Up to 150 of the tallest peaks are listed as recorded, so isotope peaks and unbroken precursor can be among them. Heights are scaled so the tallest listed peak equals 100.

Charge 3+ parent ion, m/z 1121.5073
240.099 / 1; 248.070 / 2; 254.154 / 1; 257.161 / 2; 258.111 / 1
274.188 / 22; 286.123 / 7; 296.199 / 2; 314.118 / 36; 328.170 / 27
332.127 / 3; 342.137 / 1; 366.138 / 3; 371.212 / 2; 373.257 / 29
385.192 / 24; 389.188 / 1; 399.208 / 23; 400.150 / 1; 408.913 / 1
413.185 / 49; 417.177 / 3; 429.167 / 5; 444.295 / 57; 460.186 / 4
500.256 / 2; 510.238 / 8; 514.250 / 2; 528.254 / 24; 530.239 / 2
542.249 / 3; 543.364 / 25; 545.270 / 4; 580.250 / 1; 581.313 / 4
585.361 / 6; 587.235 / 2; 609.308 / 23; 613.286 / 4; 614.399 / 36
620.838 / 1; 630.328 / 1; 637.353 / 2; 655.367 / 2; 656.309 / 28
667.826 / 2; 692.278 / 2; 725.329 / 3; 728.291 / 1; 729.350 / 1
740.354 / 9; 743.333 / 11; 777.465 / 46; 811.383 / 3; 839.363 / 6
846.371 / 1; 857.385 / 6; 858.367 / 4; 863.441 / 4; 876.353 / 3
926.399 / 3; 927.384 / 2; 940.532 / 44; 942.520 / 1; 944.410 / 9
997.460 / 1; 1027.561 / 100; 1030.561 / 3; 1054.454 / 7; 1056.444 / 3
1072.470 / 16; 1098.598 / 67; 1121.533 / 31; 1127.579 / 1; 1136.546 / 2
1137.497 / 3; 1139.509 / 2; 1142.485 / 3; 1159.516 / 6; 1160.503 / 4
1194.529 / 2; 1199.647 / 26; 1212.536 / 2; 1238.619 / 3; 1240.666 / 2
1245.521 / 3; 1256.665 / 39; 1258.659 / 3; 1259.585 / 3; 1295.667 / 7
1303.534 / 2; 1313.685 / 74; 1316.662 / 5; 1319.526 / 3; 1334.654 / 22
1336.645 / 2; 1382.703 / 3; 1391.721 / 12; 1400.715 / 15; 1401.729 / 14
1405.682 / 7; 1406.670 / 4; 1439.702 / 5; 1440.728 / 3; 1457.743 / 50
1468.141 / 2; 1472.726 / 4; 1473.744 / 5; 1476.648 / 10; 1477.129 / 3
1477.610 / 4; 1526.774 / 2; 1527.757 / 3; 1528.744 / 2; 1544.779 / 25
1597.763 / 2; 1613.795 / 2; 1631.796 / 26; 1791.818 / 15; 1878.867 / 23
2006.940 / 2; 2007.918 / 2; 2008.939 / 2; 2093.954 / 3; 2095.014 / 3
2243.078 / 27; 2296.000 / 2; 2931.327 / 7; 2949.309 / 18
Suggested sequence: C[Pyro-carbamidomethyl]GLVPVMAEQSNSQSC[Carbamidomethyl]SSGSGGTASYYAVAVVR
Confidence: moderate
Measured neutral mass: 3361.500 Da
Peak annotations: 274.188 y2, 373.257 y3, 444.295 y4, 543.364 y5, 614.399 y6, 777.465 y7, 940.532 y8, 1027.561 y9, 1098.598 y10, 1199.647 y11, 1256.665 y12, 1313.685 y13, 1400.715 y14, 1457.743 y15, 1544.779 y16, 1631.796 y17, 1791.818 y18, 1878.867 y19, 2006.940 y20, 2093.954 y21, 314.118 b3, 413.185 b4, 510.238 b5, 609.308 b6, 740.354 b7, 811.383 b8, 257.161 y2-NH3, 1295.667 y13-H2O, 1382.703 y14-H2O, 1440.728 y15-NH3, 1526.774 y16-H2O, 1527.757 y16-NH3, 1613.795 y17-H2O, 1139.509 y23-NH3++, 1137.497 b11-H2O, 286.123 a3, 385.192 a4, 581.313 a6, 240.099 internal EQ-H2O, 248.070 internal SC[Carbamidomethyl], 258.111 internal EQ, 296.199 internal VPV, 328.170 internal PVM, 332.127 internal MAE, 399.208 internal PVMA, 417.177 internal QSNS, 460.186 internal MAEQ, 528.254 internal PVMAE, 656.309 internal PVMAEQ, 1401.729 y14 isotope

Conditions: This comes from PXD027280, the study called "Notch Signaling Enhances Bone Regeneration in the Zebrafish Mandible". Biological source: Danio rerio. Homogenized mandible tissue protein (200 µg) digested by FASP with LysC and trypsin, C18 desalted; nanoUPLC 180 min reversed-phase gradient on Q Exactive HF, positive ESI, Top15 data-dependent HCD. Conditions of this sample: material: regenerating mandible tissue. Peptides were produced with trypsin as the protease. The experiment used Q Exactive HF as its mass spectrometer. Multiply charged fragments may be listed at their singly charged m/z, since the data were charge-deconvoluted.